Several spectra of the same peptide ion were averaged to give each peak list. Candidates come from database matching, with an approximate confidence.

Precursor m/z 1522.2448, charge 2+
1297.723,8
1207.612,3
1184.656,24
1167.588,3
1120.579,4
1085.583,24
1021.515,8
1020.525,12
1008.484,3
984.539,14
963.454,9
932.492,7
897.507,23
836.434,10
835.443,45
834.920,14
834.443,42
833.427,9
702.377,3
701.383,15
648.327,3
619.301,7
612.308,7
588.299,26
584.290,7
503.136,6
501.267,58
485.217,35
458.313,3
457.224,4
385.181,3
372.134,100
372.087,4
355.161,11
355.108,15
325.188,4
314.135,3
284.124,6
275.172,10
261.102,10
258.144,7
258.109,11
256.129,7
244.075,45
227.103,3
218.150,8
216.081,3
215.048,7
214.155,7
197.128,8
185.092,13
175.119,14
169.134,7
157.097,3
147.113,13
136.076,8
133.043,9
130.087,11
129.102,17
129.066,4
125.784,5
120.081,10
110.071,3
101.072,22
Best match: M[Oxidation]PTSDENALQQRCQQIVTSPVLSPEQK
Probability: 90%
Other possibilities: none
Molecular formula: C126H211N37O46S2; Monoisotopic mass: 3042.4750 Da; Bond coverage: 9 of 26; Order not fixed by the main ion series: M1-I16, P20-V21, P24-E25
Ions assigned:
- y(1), 147.113
- y(2), 275.172
- y(4), 501.267
- y(5), 588.299
- y(6), 701.383
- y(8), 897.507
- y(9), 984.539
- y(10), 1085.583
- y(11), 1184.656
- y(1)-H2O, 129.102
- y(1)-NH3, 130.087
- y(2)-NH3, 258.144
- int. SPE, 314.135
- int. PEQ, 355.161
- immonium Q, 101.072
- y(6) iso1, 702.377

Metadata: Sample source (organism): Escherichia coli. Fragmentation technique: HCD.